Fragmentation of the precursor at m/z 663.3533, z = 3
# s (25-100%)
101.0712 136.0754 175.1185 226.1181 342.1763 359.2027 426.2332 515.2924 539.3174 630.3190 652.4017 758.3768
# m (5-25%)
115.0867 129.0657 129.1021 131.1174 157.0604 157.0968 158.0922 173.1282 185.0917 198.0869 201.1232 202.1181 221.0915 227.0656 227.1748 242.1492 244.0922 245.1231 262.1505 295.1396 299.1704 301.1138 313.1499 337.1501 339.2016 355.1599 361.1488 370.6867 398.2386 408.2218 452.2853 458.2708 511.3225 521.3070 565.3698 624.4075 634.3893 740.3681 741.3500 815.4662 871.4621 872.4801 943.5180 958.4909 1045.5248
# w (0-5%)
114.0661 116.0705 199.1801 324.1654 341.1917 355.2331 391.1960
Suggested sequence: SPQLLIYGASSLQDGVPSR
How sure: 0.99
Also possible: none
Modifications: none; Monoisotopic mass: 1987.0375 Da; Precursor mass error: +0.3 ppm; Bond coverage: 17 of 18; Order not fixed by the main ion series: S1-P2
Matched peaks:
* 101.0712 = immonium Q
* 129.0657 = int(GA)
* 136.0754 = immonium Y
* 157.0968 = a2
* 158.0922 = y1-NH3
* 173.1282 = int(SL-CO)
* 175.1185 = y1
* 185.0917 = b2
* 199.1801 = int(LL-CO)
* 201.1232 = int(SL)
* 221.0915 = int(YG)
* 226.1181 = int(PQ)
* 227.1748 = int(LL)
* 242.1492 = int(QL)
* 244.0922 = int(QD)
* 245.1231 = y2-NH3
* 262.1505 = y2
* 295.1396 = b3-H2O
* 301.1138 = int(QDG)
* 313.1499 = b3
* 339.2016 = int(PQL)
* 341.1917 = y3-H2O
* 342.1763 = y3-NH3
* 355.2331 = int(QLL)
* 359.2027 = y3
* 370.6867 = y7-H2O++
* 398.2386 = a4
* 408.2218 = b4-H2O
* 426.2332 = b4
* 452.2853 = int(PQLL)
* 458.2708 = y4
* 511.3225 = a5
* 515.2924 = y5
* 521.3070 = b5-H2O
* 539.3174 = b5
* 565.3698 = int(PQLLI)
* 624.4075 = a6
* 630.3190 = y6
* 634.3893 = b6-H2O
* 652.4017 = b6
* 740.3681 = y7-H2O
* 741.3500 = y7-NH3
* 758.3768 = y7
* 815.4662 = b7
* 871.4621 = y8
* 872.4801 = b8
* 943.5180 = b9
* 958.4909 = y9
* 1045.5248 = y10

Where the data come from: The analysed material came from Rattus norvegicus. Experimental condition: method: nanoLC-MS/MS, data-dependent acquisition, label-free. Proteolysis was carried out with trypsin.